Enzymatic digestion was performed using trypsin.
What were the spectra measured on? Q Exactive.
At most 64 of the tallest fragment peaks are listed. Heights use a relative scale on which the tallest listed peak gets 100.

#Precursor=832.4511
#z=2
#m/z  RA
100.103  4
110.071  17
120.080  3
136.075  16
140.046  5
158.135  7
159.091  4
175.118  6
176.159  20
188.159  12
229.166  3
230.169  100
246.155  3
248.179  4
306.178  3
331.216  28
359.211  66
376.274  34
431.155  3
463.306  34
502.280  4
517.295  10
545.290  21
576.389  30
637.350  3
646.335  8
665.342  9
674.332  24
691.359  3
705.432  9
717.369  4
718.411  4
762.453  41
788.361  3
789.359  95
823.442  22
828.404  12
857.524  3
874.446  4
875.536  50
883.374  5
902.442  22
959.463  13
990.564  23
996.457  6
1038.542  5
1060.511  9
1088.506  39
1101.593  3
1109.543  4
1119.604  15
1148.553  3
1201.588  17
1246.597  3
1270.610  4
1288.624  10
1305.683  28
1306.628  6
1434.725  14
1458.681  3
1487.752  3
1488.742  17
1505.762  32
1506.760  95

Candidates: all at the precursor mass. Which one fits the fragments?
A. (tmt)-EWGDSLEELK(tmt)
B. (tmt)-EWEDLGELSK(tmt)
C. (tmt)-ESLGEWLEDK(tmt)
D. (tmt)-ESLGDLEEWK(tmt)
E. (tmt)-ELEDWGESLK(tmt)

B
How many b and y ions match? 6 for A, 18 for B, 4 for C, 4 for D and 10 for E.

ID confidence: 0.99
Ions assigned: 159.091 -> Imm-W, 230.169 -> intact tag, 331.216 -> a_1, 359.211 -> b_1, 376.274 -> y_1, 431.155 -> internal WED, 463.306 -> y_2, 517.295 -> a_2, 545.290 -> b_2, 576.389 -> y_3, 646.335 -> a_3, 674.332 -> b_3, 705.432 -> y_4, 762.453 -> y_5, 789.359 -> b_4, 823.442 -> parent-H2O^2, 857.524 -> y_6-H2O, 874.446 -> a_5, 875.536 -> y_6, 902.442 -> b_5, 959.463 -> b_6, 990.564 -> y_7, 1060.511 -> a_7, 1088.506 -> b_7, 1101.593 -> y_8-H2O, 1119.604 -> y_8, 1201.588 -> b_8, 1270.610 -> b_9-H2O, 1288.624 -> b_9, 1305.683 -> y_9